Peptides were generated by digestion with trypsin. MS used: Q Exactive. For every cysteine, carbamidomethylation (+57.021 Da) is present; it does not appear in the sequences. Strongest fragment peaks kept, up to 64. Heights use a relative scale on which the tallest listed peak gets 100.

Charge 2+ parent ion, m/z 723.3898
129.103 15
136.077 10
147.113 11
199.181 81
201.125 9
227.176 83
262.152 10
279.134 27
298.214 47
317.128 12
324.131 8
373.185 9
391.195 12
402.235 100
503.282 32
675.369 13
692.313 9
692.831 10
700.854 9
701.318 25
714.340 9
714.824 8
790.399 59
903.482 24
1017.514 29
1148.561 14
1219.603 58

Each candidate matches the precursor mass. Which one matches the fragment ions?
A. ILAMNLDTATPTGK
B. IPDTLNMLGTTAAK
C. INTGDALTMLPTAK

Which one? A, ILAMNLDTATPTGK. Matched ions (b and y): 11 for A, 1 for B and 1 for C.

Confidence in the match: firm, 99%
Peak labels: y4 = 402.24, b2 = 227.18, a2 = 199.18, y8 = 790.40, y12 = 1219.60, b3 = 298.21, y5 = 503.28, y10 = 1017.51, y9 = 903.48, y1-H2O = 129.10, y11 = 1148.56, y7 = 675.37, int. AMN = 317.13, y1 = 147.11